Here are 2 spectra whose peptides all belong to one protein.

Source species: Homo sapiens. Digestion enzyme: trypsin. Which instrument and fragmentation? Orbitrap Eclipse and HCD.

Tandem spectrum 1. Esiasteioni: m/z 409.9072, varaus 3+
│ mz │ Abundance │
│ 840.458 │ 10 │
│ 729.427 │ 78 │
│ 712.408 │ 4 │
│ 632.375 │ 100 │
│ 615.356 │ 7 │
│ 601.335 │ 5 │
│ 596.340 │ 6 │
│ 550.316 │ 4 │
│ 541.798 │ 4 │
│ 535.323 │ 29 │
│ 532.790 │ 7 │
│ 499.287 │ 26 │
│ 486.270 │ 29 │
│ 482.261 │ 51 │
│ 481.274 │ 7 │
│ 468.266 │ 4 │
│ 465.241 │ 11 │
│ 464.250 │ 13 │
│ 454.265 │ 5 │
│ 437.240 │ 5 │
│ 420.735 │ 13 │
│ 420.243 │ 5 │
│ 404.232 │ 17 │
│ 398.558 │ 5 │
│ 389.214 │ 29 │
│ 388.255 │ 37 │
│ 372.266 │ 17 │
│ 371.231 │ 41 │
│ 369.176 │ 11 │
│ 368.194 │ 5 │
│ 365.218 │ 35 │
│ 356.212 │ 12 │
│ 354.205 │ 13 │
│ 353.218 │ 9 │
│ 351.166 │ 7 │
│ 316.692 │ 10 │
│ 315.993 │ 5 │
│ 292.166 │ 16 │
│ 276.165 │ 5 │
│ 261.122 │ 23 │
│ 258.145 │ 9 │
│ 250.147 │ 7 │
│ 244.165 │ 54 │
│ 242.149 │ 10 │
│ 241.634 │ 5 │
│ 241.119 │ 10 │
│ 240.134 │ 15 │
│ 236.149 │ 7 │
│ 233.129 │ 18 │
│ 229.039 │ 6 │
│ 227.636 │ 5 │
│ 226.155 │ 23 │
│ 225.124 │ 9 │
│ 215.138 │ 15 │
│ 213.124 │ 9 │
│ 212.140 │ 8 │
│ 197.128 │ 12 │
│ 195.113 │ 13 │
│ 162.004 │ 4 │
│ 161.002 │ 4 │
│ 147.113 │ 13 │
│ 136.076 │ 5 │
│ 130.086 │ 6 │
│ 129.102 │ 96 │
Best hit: KEIQPPYKPK 99%
Fragment matches:
147.11  y1
244.17  y2
535.32  y4
632.38  y5
316.69  y5++
729.43  y6
365.22  y6++
550.32  y9++
258.15  b2
371.23  b3
499.29  b4
250.15  b4++
596.34  b5
129.10  y1-H2O
130.09  y1-NH3
226.16  y2-H2O
615.36  y5-NH3
712.41  y6-NH3
840.46  y7-NH3
420.74  y7-NH3++
541.80  y9-NH3++
240.13  b2-H2O
241.12  b2-NH3
353.22  b3-H2O
354.21  b3-NH3
481.27  b4-H2O
482.26  b4-NH3
241.63  b4-NH3++
532.79  b9-NH3++
404.23  precursor-NH3+++
195.11  int. PP
233.13  int. PY-CO
242.15  int. IQ
261.12  int. PY
292.17  int. YK
486.27  int. PPYK
136.08  imm(Y)

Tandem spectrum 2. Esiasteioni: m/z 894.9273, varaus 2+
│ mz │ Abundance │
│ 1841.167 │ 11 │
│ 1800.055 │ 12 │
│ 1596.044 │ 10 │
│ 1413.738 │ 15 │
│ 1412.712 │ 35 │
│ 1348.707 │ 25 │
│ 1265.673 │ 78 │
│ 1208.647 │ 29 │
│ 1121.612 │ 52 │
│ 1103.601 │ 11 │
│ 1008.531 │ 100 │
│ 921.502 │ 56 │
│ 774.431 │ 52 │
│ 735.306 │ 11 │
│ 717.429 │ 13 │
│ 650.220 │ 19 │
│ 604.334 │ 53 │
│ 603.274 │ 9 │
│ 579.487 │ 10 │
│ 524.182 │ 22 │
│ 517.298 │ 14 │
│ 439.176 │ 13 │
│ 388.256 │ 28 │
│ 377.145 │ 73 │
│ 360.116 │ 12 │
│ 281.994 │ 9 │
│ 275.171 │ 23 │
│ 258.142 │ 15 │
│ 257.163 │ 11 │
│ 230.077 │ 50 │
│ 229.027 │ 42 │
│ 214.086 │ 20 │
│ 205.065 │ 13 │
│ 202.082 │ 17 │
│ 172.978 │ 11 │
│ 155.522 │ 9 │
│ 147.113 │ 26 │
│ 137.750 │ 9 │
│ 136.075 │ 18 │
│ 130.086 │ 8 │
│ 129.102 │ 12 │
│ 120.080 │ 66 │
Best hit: NDFM[Oxidation]GSLSFGISELQK 99%
Fragment matches:
147.11  y1
275.17  y2
388.26  y3
517.30  y4
604.33  y5
774.43  y7
921.50  y8
1008.53  y9
1121.61  y10
1208.65  y11
1265.67  y12
1412.71  y13
230.08  b2
377.15  b3
524.18  b4
129.10  y1-H2O
130.09  y1-NH3
257.16  y2-H2O
258.14  y2-NH3
1103.60  y10-H2O
1348.71  y13-CH4SO
360.12  b3-NH3
650.22  b6-H2O
202.08  a2
205.07  int. M[Oxidation]G
120.08  imm(F)

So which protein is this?
Protein kinase C beta type (PRKCB, P05771).

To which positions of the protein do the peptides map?
NDFMGSLSFGISELQK (253-268), KEIQPPYKPK (611-620).

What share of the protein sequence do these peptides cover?
The sequence coverage is 26 of 671 residues, equal to 4%.